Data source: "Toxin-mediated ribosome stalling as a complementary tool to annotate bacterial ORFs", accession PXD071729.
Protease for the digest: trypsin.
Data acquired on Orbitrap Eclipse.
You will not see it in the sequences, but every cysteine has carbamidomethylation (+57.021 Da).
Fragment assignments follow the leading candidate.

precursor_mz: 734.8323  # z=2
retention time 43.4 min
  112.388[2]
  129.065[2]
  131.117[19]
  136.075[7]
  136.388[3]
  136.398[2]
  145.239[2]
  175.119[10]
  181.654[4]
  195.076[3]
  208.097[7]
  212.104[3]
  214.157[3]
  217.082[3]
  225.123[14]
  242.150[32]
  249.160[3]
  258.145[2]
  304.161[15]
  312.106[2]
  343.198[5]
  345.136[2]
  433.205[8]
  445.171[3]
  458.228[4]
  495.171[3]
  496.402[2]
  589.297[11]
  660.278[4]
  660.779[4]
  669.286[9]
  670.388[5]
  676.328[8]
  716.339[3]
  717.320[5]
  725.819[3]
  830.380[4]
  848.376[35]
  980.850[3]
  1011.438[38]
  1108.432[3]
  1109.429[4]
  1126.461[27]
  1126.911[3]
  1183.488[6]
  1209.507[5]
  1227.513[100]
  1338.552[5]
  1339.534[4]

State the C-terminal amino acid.
Arginine, i.e. R.

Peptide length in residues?
13 residues in total.

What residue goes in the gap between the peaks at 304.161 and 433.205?
The spacing comes out at 129.044. That corresponds to glutamate (E), residue mass 129.043.

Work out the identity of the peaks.
136.075 [imm Y] | 175.119 [y1] | 214.157 [a2] | 217.082 [internal-TD] | 225.123 [b2-NH3] | 242.150 [b2] | 304.161 [y2] | 343.198 [b3] | 433.205 [y3] | 458.228 [b4] | 495.171 [internal-TDYD] | 589.297 [y5] | 669.286 [y12-H2O^2] | 676.328 [y6] | 725.819 [precursor-H2O^2] | 848.376 [y8] | 1011.438 [y9] | 1109.429 [y10-NH3] | 1126.461 [y10] | 1209.507 [y11-H2O] | 1227.513 [y11] | 1338.552 [y12-NH3]

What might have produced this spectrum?
  LQTDYDGSGVEER (confidence 0.99)

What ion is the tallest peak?
That peak, m/z 1227.513, is y11: the last 11 residues (TDYDGSGVEER), charge 1+.

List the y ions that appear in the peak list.
y1, y2, y3, y5, y6, y8, y9, y10 and y11.

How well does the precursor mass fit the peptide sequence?
Theoretical m/z = 734.8312, thus error = +1.6 ppm.